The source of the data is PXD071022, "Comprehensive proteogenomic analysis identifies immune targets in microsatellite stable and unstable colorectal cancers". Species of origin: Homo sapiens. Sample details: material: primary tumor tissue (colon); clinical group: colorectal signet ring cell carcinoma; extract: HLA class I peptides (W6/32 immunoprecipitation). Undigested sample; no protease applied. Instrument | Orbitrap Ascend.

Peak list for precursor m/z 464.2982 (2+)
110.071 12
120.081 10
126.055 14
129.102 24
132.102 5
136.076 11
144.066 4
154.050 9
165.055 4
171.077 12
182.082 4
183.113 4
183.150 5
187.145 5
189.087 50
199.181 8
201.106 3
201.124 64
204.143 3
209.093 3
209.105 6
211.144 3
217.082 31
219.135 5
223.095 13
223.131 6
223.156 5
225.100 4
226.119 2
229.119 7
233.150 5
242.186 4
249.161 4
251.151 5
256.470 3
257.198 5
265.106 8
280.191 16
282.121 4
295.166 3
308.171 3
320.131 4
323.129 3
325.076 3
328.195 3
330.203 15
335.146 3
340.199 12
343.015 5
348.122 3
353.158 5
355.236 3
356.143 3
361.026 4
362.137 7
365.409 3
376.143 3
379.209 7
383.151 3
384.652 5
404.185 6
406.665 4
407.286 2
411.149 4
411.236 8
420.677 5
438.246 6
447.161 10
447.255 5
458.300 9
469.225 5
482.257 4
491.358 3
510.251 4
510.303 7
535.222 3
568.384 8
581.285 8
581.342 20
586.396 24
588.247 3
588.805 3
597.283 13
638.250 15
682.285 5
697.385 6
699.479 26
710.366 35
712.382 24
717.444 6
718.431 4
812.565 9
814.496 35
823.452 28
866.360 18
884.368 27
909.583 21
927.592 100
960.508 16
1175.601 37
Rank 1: DLIKKPTI
Chance of being right: 99%
PTMs: none
Molecular formula: C43H78N10O12
Mass error: +1.9 ppm
Intensity explained: 26%
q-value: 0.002
Source protein: Histone-lysine N-methyltransferase ASH1L (ASH1L, Q9NR48)
Residues: 269-276
Precursor neutral mass: 926.582 Da
Order not fixed by the main ion series: none
Fragment annotation: 132.102 (y1), 233.150 (y2), 330.203 (y3), 458.300 (y4), 586.396 (y5), 699.479 (y6), 812.565 (y7), 229.119 (b2), 568.384 (y5-H2O), 201.124 (a2), 927.592 (precursor)
Likely interfering peptide: SEMAVAHAL (2+, m/z 464.73): 217.082 (b2), 340.199 (y3), 348.122 (b3), 411.236 (y4), 510.303 (y5), 581.342 (y6), 712.382 (y7)